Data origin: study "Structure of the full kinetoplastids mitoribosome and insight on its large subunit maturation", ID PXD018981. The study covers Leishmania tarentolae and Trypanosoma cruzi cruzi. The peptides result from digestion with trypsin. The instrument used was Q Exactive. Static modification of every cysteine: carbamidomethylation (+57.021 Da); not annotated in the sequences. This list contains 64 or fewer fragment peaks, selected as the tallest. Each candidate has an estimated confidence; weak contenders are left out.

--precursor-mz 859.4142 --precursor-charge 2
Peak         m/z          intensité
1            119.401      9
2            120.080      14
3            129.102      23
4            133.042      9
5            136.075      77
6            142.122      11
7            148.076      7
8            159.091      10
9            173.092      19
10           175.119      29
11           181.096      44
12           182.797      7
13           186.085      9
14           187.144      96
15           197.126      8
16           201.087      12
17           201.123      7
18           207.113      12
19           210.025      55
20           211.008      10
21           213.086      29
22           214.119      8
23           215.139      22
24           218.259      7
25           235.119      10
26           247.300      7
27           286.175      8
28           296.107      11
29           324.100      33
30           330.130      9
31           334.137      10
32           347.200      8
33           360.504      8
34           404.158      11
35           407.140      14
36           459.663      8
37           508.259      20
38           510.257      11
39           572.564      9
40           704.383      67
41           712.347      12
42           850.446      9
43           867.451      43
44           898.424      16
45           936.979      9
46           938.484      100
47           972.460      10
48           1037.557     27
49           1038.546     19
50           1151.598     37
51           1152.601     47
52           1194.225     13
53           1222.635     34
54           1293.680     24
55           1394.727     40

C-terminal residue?
Arginine (R).

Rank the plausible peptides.
YCTAANVAYPVFWR (very high)

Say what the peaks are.
| m/z | ion |
|---|---|
| 120.080 | imm(F) |
| 133.042 | imm(C(cam)) |
| 136.075 | imm(Y) |
| 159.091 | imm(W) |
| 173.092 | int(TA) |
| 175.119 | y1 |
| 186.085 | int(AN) |
| 197.126 | int(PV) |
| 214.119 | int(NV) |
| 296.107 | a2 |
| 324.100 | b2 |
| 404.158 | int(CTAA) |
| 407.140 | b3-H2O |
| 704.383 | y5 |
| 867.451 | y6 |
| 938.484 | y7 |
| 1037.557 | y8 |
| 1151.598 | y9 |
| 1152.601 | y9+i |
| 1222.635 | y10 |
| 1293.680 | y11 |
| 1394.727 | y12 |

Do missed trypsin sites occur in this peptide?
No.

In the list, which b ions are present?
b2.